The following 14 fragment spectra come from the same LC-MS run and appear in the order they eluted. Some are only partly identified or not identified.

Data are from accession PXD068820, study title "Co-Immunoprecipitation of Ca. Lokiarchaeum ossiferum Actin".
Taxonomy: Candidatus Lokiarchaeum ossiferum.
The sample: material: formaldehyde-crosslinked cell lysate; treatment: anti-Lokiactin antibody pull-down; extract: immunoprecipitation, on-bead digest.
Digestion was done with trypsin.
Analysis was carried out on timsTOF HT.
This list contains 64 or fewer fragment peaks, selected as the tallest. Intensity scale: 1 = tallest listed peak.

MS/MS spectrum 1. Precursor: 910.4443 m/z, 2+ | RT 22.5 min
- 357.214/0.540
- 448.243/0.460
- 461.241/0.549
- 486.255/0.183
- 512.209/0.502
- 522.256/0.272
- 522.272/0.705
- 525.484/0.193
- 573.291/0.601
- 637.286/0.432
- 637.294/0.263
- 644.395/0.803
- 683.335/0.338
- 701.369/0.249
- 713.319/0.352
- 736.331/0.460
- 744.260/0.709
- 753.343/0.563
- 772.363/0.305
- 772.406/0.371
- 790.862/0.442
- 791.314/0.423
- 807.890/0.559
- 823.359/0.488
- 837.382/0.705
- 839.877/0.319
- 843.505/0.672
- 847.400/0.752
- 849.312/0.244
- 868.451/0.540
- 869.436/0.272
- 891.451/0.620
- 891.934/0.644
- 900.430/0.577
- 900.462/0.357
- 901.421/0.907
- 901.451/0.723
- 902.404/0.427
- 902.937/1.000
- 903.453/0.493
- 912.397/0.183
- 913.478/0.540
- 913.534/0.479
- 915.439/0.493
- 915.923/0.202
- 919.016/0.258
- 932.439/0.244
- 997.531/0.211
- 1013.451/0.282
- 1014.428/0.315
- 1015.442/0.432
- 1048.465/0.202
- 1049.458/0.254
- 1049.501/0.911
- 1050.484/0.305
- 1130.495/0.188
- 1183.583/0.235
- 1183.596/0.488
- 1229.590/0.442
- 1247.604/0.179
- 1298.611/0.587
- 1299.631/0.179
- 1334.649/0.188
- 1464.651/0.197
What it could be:
- KLN[+0.9840]ESQAPKADN[+0.9840]NFNK: more likely than not
- KLN[+0.9840]ESQAPKADNNFN[+0.9840]K: less likely
Fragment ions under the best match: 522.27 y4, 637.29 y5, 823.36 y7, 1247.60 y11, 357.21 b3, 486.26 b4, 573.29 b5, 869.44 b8, 997.53 b9, 1183.60 b11, 1229.59 y11-H2O, 683.34 b6-H2O

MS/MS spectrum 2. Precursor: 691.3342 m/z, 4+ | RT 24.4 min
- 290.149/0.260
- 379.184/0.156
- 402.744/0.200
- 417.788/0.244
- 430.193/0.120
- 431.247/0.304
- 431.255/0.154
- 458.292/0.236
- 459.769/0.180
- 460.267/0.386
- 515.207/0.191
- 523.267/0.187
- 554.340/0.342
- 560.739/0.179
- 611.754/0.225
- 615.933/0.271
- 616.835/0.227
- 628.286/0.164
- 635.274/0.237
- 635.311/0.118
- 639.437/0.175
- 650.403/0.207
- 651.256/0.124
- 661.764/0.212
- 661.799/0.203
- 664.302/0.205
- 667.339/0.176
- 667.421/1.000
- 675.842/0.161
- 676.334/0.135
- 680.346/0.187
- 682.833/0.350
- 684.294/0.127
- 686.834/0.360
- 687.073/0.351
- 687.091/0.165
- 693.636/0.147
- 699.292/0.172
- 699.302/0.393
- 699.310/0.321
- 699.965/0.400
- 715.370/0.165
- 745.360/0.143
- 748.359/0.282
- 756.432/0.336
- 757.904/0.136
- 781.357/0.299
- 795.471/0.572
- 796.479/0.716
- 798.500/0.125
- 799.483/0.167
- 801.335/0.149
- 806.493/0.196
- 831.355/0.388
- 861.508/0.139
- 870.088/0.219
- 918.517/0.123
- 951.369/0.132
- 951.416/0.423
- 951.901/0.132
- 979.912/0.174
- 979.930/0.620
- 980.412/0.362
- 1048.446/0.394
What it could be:
- RVLGQLHGGPSSC[+57.0215]SATGTN[+0.9840]RSDQYGR: more likely than not
Fragment ions: 523.27 y4, 628.29 y11(2+), 951.42 y18(2+), 979.91 y19(2+), 1048.45 y20(2+), 699.30 y20(3+), 554.34 b5, 667.42 b6, 402.74 b7(2+), 861.51 b8, 431.26 b8(2+), 918.52 b9, 459.77 b9(2+), 650.40 b6-NH3, 745.36 b15-H2O(2+), 686.83 precursor-H2O(4+), 687.07 precursor-NH3(4+), 687.09 precursor-H2O(4+) iso1, 980.41 y19(2+) iso1

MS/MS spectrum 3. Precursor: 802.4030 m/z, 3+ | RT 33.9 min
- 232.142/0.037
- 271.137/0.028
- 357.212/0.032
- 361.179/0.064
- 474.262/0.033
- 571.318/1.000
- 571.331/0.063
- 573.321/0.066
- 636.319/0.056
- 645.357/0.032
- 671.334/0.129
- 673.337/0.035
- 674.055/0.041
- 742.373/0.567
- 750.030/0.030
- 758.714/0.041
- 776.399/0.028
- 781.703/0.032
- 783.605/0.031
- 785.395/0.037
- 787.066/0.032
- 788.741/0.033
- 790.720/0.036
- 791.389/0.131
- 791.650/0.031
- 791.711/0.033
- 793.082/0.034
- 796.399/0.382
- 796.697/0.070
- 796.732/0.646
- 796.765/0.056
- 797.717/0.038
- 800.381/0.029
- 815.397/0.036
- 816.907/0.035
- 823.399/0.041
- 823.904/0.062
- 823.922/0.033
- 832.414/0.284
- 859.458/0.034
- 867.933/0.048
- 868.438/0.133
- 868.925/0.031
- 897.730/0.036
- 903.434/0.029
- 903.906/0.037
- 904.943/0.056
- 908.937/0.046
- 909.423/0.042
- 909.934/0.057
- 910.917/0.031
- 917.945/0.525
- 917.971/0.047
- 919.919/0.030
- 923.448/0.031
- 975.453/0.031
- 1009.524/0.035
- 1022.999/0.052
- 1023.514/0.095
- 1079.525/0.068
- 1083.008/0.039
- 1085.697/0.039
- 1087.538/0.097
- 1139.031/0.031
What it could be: unidentified

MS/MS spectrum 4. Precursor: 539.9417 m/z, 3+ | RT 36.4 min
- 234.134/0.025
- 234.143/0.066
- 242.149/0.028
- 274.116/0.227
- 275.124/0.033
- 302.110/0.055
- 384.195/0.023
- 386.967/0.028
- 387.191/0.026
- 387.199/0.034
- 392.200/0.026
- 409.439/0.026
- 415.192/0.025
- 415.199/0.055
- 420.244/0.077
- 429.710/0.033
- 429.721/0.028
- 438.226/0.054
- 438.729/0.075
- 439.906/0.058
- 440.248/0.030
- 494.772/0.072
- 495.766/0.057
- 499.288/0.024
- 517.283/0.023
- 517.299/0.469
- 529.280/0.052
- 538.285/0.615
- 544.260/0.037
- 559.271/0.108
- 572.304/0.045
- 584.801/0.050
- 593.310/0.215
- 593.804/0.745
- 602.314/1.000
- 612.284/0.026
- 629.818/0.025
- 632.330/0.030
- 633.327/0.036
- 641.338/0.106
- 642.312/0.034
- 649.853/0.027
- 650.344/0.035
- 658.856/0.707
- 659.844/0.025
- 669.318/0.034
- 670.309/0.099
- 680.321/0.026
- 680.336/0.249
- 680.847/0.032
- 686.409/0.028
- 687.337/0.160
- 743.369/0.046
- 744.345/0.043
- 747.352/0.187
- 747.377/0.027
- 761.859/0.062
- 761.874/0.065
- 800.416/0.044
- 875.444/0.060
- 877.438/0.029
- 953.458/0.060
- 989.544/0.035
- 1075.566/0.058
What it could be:
- N[-17.0265]GFIQSLKDDPSVSK: more likely than not
Fragment ions: 234.14 y2, 420.24 y4, 517.30 y5, 632.33 y6, 747.35 y7, 875.44 y8, 438.23 y8(2+), 494.77 y9(2+), 1075.57 y10, 538.29 y10(2+), 602.31 y11(2+), 658.86 y12(2+), 302.11 b3, 415.20 b4, 743.37 b7, 499.29 y5-H2O, 429.71 y8-NH3(2+), 529.28 y10-H2O(2+), 593.31 y11-H2O(2+), 593.80 y11-NH3(2+), 649.85 y12-H2O(2+), 650.34 y12-NH3(2+), 612.28 b6-H2O, 274.12 a3, 242.15 internal IQ

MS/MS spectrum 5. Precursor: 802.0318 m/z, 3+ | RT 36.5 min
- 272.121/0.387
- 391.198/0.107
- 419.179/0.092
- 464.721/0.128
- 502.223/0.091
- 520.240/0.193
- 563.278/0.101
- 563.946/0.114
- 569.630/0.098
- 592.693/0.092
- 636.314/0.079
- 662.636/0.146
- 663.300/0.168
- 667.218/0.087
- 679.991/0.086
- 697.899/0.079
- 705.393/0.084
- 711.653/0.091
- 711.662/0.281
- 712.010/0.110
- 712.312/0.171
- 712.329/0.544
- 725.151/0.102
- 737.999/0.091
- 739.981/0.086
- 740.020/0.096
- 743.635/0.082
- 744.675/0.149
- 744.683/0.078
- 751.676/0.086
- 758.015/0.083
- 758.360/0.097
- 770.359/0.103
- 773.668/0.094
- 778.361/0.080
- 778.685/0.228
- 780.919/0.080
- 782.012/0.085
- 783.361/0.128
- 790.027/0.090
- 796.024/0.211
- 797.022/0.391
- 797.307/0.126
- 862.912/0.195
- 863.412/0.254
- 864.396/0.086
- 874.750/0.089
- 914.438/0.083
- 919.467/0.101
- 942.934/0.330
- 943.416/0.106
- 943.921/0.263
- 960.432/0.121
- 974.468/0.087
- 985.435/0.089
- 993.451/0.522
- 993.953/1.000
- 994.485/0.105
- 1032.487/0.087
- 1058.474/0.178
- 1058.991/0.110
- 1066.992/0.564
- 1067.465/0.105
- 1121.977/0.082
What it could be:
- GDVFTC[+57.0215]SVM[+15.9949]HE[+14.0157]ALHNHYTQK: less likely
Fragment ions: 862.91 y14(2+), 942.93 y15(2+), 993.45 y16(2+), 1066.99 y17(2+), 711.66 y17(3+), 744.68 y18(3+), 272.12 b3, 520.24 b5, 1058.47 y17-NH3(2+), 502.22 b5-H2O, 796.02 precursor-H2O(3+), 863.41 y14(2+) iso1, 993.95 y16(2+) iso1

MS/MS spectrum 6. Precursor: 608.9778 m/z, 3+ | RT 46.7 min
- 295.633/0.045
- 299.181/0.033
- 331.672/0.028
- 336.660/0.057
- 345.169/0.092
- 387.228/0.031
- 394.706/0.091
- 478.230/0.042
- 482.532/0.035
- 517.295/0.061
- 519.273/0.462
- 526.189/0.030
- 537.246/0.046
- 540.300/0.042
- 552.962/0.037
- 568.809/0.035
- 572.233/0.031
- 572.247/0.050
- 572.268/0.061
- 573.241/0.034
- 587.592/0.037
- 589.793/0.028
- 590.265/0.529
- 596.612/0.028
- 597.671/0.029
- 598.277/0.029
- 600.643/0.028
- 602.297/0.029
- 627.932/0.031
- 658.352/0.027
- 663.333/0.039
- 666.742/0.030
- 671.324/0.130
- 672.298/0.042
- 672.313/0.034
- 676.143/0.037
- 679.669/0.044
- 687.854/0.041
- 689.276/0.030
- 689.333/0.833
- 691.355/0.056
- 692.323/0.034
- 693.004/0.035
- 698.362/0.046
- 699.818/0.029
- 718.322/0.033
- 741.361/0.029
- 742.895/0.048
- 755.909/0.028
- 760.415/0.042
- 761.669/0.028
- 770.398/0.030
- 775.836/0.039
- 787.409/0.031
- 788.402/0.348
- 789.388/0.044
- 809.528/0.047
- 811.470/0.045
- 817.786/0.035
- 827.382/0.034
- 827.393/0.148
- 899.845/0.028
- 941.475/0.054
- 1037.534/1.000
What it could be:
- PHSPGNVVPLSELYGMK: highly likely
Calculated mass: 1823.9240 Da | Matched intensity: 69%
Fragment ions: 827.39 y7, 1037.53 y9, 519.27 y9(2+), 568.81 y10(2+), 590.27 b6, 295.63 b6(2+), 689.33 b7, 345.17 b7(2+), 788.40 b8, 394.71 b8(2+), 787.41 y15-NH3(2+), 573.24 b6-NH3, 671.32 b7-H2O, 672.31 b7-NH3, 336.66 b7-NH3(2+), 770.40 b8-H2O, 540.30 internal PLSEL

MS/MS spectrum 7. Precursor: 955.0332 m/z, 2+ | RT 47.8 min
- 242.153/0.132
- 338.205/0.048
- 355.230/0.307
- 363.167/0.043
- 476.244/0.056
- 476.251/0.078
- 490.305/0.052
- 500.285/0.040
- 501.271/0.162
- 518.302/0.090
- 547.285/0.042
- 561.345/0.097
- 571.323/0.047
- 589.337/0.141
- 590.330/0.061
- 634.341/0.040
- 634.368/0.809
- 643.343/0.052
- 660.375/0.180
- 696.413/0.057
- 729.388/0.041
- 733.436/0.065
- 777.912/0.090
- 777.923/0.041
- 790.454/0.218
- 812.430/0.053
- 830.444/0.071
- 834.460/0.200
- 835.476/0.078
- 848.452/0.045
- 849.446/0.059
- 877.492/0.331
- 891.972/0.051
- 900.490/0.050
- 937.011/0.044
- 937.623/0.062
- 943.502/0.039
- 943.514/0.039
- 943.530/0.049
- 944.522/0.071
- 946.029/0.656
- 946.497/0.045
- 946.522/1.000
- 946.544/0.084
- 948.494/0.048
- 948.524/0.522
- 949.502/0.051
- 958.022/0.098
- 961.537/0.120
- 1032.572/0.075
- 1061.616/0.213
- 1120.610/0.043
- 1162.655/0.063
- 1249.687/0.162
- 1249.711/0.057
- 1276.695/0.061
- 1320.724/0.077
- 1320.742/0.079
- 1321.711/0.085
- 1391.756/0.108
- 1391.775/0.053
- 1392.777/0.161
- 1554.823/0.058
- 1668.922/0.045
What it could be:
- LLIYAASDLASGVPSRFK via the M+1 peak: highly likely
Calculated mass: 1907.0516 Da | Matched intensity: 34%
Fragment ions: 634.37 y5, 733.44 y6, 790.45 y7, 877.49 y8, 948.52 y9, 1061.62 y10, 946.03 precursor-NH3(2+)

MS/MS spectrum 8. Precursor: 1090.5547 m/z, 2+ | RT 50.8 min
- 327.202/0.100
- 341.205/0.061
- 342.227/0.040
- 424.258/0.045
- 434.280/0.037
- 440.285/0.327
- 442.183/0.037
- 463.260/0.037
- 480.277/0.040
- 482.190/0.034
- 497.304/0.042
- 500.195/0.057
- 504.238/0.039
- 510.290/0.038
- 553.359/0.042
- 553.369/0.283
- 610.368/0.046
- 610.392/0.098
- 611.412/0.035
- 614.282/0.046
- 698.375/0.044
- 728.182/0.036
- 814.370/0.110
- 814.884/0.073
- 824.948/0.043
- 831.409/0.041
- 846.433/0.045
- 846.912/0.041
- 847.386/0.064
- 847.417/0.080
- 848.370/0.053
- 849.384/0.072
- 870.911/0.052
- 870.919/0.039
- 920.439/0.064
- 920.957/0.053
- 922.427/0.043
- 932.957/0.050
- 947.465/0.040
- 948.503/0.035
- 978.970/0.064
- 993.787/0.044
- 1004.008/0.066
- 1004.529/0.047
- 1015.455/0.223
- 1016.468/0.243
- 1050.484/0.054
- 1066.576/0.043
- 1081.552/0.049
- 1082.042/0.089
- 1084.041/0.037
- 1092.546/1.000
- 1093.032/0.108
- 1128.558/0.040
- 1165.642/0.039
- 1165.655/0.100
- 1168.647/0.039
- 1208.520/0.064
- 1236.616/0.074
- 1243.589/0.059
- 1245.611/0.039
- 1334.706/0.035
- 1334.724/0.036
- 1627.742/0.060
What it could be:
- IINVIGPETDIPAPDMNTGGR: highly likely
Calculated mass: 2179.0943 Da | Matched intensity: 32% | Termini: one end was not made by the enzyme
Fragment ions: 847.39 y8, 1015.46 y10, 1128.56 y11, 1243.59 y12, 1627.74 y16, 814.37 y16(2+), 870.91 y17(2+), 920.44 y18(2+), 440.29 b4, 553.37 b5, 610.39 b6, 1165.64 b11, 1081.55 precursor-H2O(2+), 1082.04 precursor-NH3(2+), 327.20 internal INV

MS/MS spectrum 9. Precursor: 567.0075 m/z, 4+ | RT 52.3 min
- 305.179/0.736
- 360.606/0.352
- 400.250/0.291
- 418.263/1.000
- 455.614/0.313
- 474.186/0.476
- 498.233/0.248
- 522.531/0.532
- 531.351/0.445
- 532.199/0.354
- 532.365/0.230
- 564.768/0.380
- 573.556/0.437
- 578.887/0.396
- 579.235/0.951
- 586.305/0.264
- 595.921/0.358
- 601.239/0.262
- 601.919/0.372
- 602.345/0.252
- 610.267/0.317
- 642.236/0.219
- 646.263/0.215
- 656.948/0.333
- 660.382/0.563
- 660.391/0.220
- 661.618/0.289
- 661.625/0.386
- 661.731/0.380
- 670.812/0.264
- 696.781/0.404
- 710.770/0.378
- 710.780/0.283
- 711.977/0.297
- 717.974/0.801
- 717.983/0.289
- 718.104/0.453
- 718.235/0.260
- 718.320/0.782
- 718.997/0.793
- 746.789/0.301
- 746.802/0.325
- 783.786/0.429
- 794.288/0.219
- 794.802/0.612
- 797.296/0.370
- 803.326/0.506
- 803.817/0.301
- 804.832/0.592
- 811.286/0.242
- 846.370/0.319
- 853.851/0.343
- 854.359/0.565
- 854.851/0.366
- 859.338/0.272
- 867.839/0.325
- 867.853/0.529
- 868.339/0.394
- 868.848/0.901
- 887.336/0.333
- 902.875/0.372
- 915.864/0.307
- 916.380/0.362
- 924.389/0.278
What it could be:
- IGIYEGEYNVDEANELLGTK and a calcium ion in place of two protons (+37.947 Da), position not fixed by the fragments: about even
Fragment ions: 305.18 y3, 418.26 y4, 531.35 y5, 660.39 y6, 670.81 y12(2+), 400.25 y4-H2O

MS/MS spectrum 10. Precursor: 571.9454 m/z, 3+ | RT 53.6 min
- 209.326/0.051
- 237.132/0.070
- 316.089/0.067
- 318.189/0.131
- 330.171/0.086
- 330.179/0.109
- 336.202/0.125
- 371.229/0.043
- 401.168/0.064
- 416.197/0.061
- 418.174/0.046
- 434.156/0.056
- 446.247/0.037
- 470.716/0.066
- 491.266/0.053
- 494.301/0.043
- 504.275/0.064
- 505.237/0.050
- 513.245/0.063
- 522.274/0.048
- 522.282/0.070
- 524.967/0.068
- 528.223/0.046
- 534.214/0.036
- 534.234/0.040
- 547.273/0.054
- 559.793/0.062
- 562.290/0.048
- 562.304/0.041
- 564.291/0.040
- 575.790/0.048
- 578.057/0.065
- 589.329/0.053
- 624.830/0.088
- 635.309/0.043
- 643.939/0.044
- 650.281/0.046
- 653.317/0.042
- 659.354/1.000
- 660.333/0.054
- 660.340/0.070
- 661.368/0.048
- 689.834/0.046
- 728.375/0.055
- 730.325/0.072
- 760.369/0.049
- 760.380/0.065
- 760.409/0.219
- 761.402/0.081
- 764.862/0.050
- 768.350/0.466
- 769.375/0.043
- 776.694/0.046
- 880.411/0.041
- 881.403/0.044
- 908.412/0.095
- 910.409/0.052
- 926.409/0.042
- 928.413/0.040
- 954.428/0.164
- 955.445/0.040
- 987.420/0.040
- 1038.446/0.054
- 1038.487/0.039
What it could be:
- HVVWMDWTPACQLK: almost certain
Calculated mass: 1712.8167 Da | Matched intensity: 52%
Fragment ions: 491.27 y4, 562.30 y5, 659.35 y6, 330.18 y6(2+), 760.41 y7, 237.13 b2, 336.20 b3, 522.28 b4, 653.32 b5, 768.35 b6, 954.43 b7, 371.23 y3-NH3, 318.19 b3-H2O, 504.28 b4-H2O, 635.31 b5-H2O, 416.20 internal ACQL, 513.25 internal PACQL

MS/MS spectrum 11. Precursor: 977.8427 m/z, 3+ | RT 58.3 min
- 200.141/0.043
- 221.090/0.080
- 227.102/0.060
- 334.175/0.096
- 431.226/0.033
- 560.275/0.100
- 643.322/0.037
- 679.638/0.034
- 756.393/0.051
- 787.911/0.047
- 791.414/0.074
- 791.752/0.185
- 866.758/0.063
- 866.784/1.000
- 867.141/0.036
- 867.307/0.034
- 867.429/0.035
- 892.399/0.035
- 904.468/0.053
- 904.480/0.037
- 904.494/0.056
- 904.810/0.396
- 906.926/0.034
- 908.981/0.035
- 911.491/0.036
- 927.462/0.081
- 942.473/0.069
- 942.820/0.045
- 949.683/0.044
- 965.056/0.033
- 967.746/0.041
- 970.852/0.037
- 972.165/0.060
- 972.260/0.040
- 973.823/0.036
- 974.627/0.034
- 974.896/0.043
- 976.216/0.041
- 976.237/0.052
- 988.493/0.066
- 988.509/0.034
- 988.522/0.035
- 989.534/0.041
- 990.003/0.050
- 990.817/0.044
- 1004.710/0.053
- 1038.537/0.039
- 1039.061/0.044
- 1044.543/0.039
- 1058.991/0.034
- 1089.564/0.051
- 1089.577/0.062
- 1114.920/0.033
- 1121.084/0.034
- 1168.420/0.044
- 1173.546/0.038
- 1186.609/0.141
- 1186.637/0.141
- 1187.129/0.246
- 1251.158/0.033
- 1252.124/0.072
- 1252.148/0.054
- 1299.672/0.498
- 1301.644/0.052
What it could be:
- GYLPEPVTVTWNSGTLTN[-17.0265]GVRTFPSVR: less likely
Fragment ions: 787.91 y15(2+), 988.51 y18(2+), 1186.61 y22(2+), 1251.16 y23(2+), 1299.67 y24(2+), 866.78 y24(3+), 904.48 y25(3+), 221.09 b2, 334.18 b3, 431.23 b4, 560.28 b5, 756.39 b7, 972.17 precursor-NH3(3+)

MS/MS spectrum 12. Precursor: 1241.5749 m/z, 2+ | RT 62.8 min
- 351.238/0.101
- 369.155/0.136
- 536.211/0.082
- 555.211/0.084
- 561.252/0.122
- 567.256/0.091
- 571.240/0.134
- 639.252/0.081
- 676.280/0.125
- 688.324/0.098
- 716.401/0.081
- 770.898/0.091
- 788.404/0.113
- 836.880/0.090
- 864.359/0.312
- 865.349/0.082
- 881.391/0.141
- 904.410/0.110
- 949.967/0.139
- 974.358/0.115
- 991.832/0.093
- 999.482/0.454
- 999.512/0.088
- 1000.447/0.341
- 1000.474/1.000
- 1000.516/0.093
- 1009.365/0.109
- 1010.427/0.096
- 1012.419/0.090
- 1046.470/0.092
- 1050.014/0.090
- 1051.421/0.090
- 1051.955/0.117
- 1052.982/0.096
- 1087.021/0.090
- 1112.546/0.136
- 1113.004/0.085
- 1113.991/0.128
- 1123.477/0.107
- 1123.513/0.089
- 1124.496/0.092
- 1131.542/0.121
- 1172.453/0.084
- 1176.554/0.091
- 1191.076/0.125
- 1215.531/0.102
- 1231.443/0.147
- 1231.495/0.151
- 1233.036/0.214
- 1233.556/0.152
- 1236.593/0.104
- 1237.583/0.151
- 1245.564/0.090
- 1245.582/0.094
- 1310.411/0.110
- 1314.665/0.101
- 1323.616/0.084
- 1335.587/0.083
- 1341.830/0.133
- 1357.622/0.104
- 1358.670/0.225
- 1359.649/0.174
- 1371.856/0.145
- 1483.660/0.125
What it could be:
- EQQNAFYEILNMPN[+0.9840]LNEEQR via the M+1 peak: about even
- EQQNAFYEILN[+0.9840]MPNLNEEQR via the M+1 peak: less likely
Fragment ions under the best match: 788.40 y6, 1000.47 y8, 1245.56 y10, 1358.67 y11, 1112.55 y18(2+), 1176.55 y19(2+), 571.24 b5, 881.39 b7, 1010.43 b8, 1123.51 b9, 1236.59 b10, 864.36 b7-NH3

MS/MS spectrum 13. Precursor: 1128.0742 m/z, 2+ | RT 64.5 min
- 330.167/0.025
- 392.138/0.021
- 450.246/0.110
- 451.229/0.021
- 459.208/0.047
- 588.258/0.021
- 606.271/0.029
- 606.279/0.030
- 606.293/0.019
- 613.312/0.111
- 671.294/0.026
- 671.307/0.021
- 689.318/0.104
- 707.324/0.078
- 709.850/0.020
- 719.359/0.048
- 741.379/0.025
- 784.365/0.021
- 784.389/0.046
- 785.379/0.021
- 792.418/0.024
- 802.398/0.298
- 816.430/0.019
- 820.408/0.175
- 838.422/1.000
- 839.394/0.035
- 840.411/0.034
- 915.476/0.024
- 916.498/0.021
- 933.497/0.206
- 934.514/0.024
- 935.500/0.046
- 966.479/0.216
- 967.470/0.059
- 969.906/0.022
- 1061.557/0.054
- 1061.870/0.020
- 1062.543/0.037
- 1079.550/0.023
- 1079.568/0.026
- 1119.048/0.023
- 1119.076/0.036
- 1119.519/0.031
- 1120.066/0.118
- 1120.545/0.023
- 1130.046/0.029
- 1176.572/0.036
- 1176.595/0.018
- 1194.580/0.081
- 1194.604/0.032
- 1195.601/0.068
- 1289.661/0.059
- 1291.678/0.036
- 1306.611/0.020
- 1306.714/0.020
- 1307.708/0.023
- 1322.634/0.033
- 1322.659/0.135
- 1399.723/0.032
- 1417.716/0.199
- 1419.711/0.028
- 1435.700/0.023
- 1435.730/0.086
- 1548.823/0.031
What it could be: unknown

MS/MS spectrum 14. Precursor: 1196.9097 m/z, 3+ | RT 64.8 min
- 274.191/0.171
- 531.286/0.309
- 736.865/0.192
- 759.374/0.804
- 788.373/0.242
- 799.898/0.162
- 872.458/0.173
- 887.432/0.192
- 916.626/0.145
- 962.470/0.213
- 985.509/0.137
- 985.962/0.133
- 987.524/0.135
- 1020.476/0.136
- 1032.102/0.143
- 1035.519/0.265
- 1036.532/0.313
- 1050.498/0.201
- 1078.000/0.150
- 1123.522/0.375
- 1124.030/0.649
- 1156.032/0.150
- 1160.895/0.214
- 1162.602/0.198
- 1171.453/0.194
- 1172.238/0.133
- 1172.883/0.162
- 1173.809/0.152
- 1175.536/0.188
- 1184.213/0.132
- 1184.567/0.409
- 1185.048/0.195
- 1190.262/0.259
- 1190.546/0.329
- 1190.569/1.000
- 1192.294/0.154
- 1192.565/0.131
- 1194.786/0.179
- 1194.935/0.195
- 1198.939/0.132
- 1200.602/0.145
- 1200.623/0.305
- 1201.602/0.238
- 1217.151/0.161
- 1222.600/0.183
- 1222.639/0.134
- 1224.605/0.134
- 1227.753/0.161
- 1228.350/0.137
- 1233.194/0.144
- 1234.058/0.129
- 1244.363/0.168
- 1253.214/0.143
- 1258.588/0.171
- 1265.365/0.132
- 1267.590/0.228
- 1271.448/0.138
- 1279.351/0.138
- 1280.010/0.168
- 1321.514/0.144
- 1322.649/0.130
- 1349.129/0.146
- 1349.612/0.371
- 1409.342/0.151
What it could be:
- TPEVTC[+57.0215]VVVHVSQDDPEVQFTWYINNEQVR: about even
Fragment ions: 274.19 y2, 531.29 y4, 759.37 y6, 872.46 y7, 1035.52 y8, 1322.65 y10, 1234.06 y20(2+), 985.51 b9, 1184.57 b21(2+), 1175.54 b21-H2O(2+)